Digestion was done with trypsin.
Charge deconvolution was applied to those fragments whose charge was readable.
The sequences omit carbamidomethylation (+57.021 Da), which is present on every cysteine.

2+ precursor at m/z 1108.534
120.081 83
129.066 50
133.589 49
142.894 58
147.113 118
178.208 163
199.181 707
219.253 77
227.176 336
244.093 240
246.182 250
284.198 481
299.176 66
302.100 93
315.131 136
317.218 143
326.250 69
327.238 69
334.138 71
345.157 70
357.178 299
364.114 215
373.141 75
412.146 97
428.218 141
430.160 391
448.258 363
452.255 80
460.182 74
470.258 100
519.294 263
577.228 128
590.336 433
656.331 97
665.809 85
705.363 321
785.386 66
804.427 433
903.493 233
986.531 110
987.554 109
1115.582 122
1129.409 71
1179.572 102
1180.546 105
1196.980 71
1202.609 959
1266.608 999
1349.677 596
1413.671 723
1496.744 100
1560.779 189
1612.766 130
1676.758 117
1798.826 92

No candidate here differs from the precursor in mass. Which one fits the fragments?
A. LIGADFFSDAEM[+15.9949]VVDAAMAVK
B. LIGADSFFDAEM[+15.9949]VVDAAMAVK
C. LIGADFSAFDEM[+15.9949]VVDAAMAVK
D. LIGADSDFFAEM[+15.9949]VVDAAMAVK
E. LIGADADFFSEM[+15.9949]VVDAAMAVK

Option: E; peptide: LIGADADFFSEM[+15.9949]VVDAAMAVK. A count of matched b and y ions gives 13 for A, 13 for B, 13 for C, 13 for D and 16 for E.

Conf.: 0.99
Fragment assignments:
147.113 → y1
246.182 → y2
317.218 → y3
448.258 → y4
519.294 → y5
590.336 → y6
705.363 → y7
804.427 → y8
903.493 → y9
1179.572 → y11
1266.608 → y12
1413.671 → y13
227.176 → b2
284.198 → b3
470.258 → b5
656.331 → b7
986.531 → y10-CH4SO
1115.582 → y11-CH4SO
1202.609 → y12-CH4SO
1349.677 → y13-CH4SO
1496.744 → y14-CH4SO
452.255 → b5-H2O
785.386 → b8-H2O
199.181 → a2
129.066 → int. GA
244.093 → int. GAD
302.100 → int. DAD
315.131 → int. GADA
334.138 → int. ADF
345.157 → int. AAMA
357.178 → int. IGAD
364.114 → int. SEM[+15.9949]
120.081 → F immonium